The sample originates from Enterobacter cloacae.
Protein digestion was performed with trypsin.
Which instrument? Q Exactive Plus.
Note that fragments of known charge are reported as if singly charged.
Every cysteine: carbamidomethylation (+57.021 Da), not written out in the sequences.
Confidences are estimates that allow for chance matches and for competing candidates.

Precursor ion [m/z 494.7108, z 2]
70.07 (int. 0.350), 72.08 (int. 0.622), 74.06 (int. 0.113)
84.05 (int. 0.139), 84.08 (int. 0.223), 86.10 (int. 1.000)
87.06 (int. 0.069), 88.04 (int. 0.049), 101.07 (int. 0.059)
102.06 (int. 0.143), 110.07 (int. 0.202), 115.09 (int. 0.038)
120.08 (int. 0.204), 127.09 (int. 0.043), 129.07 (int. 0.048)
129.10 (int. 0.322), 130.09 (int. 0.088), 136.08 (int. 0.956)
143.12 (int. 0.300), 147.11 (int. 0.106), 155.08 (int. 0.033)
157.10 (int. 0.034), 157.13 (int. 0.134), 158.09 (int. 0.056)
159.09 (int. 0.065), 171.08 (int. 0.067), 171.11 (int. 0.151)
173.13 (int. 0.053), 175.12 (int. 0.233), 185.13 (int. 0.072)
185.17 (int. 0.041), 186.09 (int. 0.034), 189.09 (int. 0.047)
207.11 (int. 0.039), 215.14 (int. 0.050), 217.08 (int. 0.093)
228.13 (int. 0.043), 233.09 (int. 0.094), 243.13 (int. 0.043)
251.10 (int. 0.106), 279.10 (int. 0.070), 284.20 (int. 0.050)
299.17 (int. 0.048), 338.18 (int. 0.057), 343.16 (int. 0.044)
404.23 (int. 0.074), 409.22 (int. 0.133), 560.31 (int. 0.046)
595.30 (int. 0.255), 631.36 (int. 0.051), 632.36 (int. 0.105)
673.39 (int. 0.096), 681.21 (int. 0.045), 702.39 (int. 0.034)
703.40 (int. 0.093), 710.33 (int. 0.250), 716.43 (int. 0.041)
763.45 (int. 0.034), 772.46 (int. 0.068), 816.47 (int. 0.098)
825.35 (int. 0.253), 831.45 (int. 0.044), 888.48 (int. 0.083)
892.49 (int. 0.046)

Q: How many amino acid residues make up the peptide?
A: 7 residues long.

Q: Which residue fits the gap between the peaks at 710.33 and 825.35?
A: The gap comes to 115.02. The residue that fits is aspartate (D), residue mass 115.03.

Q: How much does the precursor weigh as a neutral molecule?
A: That works out to 987.407 Da: (m/z − 1.00728) × 2.

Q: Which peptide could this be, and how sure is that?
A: YDDWAYR
Probability: 99%

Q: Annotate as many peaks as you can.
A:
| m/z | ion |
|---|---|
| 88.04 | imm(D) |
| 136.08 | imm(Y) |
| 158.09 | y1-NH3 |
| 159.09 | imm(W) |
| 175.12 | y1 |
| 251.10 | a2 |
| 279.10 | b2 |
| 338.18 | y2 |
| 409.22 | y3 |
| 595.30 | y4 |
| 710.33 | y5 |
| 825.35 | y6 |

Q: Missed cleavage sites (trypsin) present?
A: Count: 0.

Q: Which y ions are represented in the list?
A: y1, y2, y3, y4, y5 and y6.